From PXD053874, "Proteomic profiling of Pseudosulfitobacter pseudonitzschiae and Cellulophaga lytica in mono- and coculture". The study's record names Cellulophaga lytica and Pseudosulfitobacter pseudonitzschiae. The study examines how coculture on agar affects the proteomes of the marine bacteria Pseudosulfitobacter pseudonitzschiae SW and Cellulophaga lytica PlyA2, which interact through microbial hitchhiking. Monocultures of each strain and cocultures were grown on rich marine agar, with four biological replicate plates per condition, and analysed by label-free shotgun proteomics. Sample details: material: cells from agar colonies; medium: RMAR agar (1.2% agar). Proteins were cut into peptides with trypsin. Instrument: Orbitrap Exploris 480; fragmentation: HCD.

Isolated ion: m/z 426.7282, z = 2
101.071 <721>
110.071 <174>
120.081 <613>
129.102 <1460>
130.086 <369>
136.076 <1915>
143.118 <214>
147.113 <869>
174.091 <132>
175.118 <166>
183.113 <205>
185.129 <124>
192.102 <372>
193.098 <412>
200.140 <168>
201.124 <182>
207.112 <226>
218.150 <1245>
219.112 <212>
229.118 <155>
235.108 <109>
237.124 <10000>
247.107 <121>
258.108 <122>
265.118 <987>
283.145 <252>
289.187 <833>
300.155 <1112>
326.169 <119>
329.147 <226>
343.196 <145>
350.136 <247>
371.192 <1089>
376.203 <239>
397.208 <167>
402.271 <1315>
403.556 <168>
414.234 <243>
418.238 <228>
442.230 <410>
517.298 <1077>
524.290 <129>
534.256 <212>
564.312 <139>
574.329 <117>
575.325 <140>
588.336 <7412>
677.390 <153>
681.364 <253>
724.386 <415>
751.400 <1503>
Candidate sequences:
1. TYADLAAK, 0.99
Formula: C38H61N9O13
Calculated monoisotopic mass: 851.4389 Da
Explained intensity: 83%
Backbone bonds with an ion: 7 of 7
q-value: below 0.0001
From protein: Small ribosomal subunit protein uS2 (rpsB, F0RC28)
Measured neutral mass: 851.442 Da
Residues whose order the peaks leave open: none
Marked peaks: 237.124 [a2]; 588.336 [y6]; 136.076 [immonium Y]; 751.400 [y7]; 129.102 [y1-H2O]; 402.271 [y4]; 218.150 [y2]; 300.155 [int ADL]; 371.192 [int ADLA]; 517.298 [y5]; 265.118 [b2]; 147.113 [y1]; 289.187 [y3]; 130.086 [y1-NH3]; 350.136 [int YAD]; 376.203 [y7++]; 207.112 [int YA-CO]; 201.124 [y2-NH3]; 200.140 [y2-H2O]; 229.118 [int DL]; 185.129 [int LA]; 247.107 [b2-H2O]; 235.108 [int YA]